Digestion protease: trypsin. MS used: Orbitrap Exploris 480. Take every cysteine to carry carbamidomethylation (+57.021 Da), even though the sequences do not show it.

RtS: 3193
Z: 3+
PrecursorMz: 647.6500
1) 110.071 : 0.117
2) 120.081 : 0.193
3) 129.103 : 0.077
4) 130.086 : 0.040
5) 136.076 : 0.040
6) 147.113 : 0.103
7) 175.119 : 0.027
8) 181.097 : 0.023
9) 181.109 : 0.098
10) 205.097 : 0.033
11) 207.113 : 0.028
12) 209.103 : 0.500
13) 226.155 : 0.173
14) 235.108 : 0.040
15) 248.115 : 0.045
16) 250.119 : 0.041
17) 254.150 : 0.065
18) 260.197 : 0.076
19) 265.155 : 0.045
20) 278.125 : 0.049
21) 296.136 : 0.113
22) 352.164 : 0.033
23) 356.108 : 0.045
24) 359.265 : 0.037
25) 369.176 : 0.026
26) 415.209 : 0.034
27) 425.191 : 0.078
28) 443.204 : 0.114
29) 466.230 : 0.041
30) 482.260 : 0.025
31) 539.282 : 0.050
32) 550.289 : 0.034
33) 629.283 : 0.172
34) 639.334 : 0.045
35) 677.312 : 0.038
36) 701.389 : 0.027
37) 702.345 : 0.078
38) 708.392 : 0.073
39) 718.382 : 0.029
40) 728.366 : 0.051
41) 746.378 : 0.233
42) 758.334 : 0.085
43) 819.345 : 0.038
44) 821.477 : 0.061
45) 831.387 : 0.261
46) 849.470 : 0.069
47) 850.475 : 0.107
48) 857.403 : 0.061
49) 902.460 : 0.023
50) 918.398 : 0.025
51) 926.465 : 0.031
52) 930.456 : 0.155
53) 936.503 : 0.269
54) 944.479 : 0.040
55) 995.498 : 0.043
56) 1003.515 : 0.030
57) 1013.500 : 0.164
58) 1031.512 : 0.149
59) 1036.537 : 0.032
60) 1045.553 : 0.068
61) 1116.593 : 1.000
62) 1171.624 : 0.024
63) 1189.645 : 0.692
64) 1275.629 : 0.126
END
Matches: {"RKDDTIFFVNEEGDQK": "weak"}
Observed mass: 1939.928 Da
Explained peaks:
120.081	immonium F
129.103	y1-18
130.086	y1-17
147.113	y1
819.345	y7
918.398	y8